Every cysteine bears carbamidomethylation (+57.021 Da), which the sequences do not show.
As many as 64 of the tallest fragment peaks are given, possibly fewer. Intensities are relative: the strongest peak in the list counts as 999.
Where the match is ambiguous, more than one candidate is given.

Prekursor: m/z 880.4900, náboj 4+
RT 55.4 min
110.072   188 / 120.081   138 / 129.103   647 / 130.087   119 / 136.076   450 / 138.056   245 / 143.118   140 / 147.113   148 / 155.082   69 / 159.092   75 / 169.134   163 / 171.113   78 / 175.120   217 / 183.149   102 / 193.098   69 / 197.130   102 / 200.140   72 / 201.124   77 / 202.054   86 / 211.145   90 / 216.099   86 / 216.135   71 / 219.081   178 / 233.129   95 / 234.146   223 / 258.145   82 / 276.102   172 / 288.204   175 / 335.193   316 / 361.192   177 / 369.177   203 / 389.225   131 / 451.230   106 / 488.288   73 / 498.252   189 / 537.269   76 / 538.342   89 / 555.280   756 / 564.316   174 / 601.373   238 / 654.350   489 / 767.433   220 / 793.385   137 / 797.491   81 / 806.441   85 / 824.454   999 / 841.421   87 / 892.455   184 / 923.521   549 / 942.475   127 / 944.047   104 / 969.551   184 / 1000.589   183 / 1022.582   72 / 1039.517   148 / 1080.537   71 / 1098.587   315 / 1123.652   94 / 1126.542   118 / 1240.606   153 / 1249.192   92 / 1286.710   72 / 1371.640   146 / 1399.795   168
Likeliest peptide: AKGPLASQISGLYLPYKVLPVGDEVVGIVGYTSK (confidence 99%)
Modified residues: none
Monoisotopic mass: 3517.9436 Da
Intensity explained: 67%
Bond coverage: 17 of 33
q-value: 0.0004
Source protein: 5'-nucleotidase (NT5E, P21589)
Species: Homo sapiens
Observed mass: 3517.931 Da
Order not fixed by the main ion series: A1-K2, G3-A6, S7-L12, P15-V18, P20-E24
Peak annotations: 147.113 y1, 234.146 y2, 335.193 y3, 498.252 y4, 555.280 y5, 654.350 y6, 767.433 y7, 824.454 y8, 923.521 y9, 1022.582 y10, 200.140 b2, 538.342 b6, 1123.652 b12, 1286.710 b13, 1399.795 b14, 944.047 b18++, 1000.589 b19++, 1249.192 b24++, 129.103 y1-H2O, 130.087 y1-NH3, 216.135 y2-H2O, 159.092 y3-H2O++, 537.269 y5-H2O, 806.441 y8-H2O, 143.118 int(GL-CO), 155.082 int(GP), 169.134 int(PV-CO), 171.113 int(GL), 183.149 int(PL-CO), 197.130 int(PV), 201.124 int(IS), 211.145 int(PL), 216.099 int(SQ), 258.145 int(ISG), 369.177 int(PVGD), 488.288 int(PYKV), 601.373 int(PYKVL), 136.076 Y immonium

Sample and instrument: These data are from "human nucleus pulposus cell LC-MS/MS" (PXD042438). The analysed material came from Homo sapiens. NP-40 lysis, co-immunoprecipitation with anti-TFEB antibody and protein A/G beads, SDS-PAGE, in-gel alkylation and tryptic digestion; LC-MS/MS on Q Exactive, searched with Proteome Discoverer 1.4/Mascot for lysine monomethylation. Sample details: material: nucleus pulposus cells; extract: co-immunoprecipitate, SDS-PAGE in-gel digest. Proteolytic enzyme: trypsin. Spectra were recorded on Q Exactive using HCD fragmentation.